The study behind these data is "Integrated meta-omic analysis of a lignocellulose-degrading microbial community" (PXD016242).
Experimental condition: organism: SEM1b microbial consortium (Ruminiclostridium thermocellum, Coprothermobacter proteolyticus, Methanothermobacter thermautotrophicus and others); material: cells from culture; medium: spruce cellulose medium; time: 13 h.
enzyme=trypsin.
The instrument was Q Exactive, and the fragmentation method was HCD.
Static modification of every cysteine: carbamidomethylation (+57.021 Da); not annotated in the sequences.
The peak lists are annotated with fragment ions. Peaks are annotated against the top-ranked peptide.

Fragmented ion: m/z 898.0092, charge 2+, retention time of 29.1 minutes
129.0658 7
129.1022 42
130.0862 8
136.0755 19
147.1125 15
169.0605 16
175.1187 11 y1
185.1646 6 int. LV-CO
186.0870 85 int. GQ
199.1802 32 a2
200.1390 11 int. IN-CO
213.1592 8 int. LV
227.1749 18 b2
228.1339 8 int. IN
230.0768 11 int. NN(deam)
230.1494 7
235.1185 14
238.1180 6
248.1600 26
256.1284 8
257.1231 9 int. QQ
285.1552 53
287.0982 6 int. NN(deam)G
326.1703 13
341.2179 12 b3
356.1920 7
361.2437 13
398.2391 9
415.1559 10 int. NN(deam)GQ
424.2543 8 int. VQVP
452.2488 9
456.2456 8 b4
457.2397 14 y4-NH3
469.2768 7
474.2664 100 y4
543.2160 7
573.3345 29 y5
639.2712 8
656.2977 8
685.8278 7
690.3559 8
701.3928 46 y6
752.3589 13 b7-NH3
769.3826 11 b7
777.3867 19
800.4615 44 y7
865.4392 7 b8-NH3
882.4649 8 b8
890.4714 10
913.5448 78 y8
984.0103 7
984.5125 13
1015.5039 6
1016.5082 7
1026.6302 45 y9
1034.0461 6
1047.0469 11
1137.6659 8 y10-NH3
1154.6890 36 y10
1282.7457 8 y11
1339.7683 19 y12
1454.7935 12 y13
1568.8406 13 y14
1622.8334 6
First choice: LINN(deam)GQQILVQVPTTR [secure]
PTMs: deamidation on N4; Formula: C78H135N23O25; Precursor error: +2.2 ppm; Share of listed intensity explained: 65%; Backbone bonds with an ion: 12 of 15; Protein: Methyl-coenzyme M reductase II subunit beta (mrtB, P21111); Residues: 105-120; Species: Methanothermobacter thermautotrophicus; Measured neutral mass: 1794.004 Da